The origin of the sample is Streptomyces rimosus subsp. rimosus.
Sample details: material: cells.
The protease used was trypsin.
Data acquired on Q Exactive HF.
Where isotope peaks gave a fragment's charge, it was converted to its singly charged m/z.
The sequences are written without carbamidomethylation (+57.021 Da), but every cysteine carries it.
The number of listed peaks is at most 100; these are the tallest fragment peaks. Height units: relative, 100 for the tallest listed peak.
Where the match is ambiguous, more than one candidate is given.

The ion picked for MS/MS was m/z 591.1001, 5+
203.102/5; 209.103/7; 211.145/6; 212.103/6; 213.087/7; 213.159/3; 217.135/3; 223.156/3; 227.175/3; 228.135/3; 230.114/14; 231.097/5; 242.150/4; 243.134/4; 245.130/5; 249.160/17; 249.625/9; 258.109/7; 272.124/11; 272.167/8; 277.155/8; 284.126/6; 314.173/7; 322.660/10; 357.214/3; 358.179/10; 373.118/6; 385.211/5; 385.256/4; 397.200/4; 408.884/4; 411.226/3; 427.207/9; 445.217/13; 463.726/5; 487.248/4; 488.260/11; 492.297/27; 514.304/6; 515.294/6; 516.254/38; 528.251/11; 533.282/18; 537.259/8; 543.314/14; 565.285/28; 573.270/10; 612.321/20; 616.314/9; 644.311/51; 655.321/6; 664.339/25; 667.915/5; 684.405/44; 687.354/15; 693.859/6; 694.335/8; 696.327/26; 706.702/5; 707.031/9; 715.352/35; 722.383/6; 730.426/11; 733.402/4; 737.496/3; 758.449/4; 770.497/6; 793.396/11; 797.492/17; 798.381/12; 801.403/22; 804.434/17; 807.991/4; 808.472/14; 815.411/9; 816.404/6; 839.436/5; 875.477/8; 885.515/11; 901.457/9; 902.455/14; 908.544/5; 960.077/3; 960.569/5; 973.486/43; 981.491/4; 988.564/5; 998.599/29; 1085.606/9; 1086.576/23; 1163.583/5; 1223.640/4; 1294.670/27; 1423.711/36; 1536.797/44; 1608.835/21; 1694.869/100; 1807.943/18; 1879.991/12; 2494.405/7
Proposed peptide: RGSGSAQATQEALSALEAHIATHGDGFLR
Estimated probability: 99%
Calculated monoisotopic mass: 2950.4645 Da
Mass error: -0.1 ppm
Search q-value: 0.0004
Protein match: Antitoxin (SRIMR7_13220, A0ABY3YYJ5)
Taxon: Streptomyces rimosus
Observed mass: 2950.464 Da
Identified fragments:
| m/z | ion |
|---|---|
| 1694.869 | y16 |
| 644.311 | b7 |
| 1536.797 | y14 |
| 973.486 | y9 |
| 516.254 | b6 |
| 1423.711 | y13 |
| 715.352 | b8 |
| 1294.670 | y12 |
| 492.297 | y4 |
| 664.339 | y6 |
| 1086.576 | y10 |
| 801.403 | y7 |
| 612.321 | y11(2+) |
| 1807.943 | y17 |
| 804.434 | y15(2+) |
| 687.354 | a8 |
| 230.114 | internal TQ |
| 902.455 | y8 |
| 445.217 | b5 |
| 798.381 | b9-H2O |
| 528.251 | b11-H2O(2+) |
| 488.260 | a6 |
| 322.660 | b7(2+) |
| 358.179 | b4 |
| 427.207 | b5-H2O |
| 616.314 | a7 |
| 249.625 | b6-H2O(2+) |
| 537.259 | b11(2+) |
| 209.103 | internal AH |
| 258.109 | internal QE |
| 314.173 | internal EAL |
| 212.103 | internal TQ-H2O |
| 816.404 | b9 |
| 463.726 | b10-H2O(2+) |
| 385.211 | internal ALEA |
| 839.436 | y16-NH3(2+) |
| 981.491 | b20-NH3(2+) |
| 487.248 | y9(2+) |
| 243.134 | internal LE |
| 1223.640 | y11 |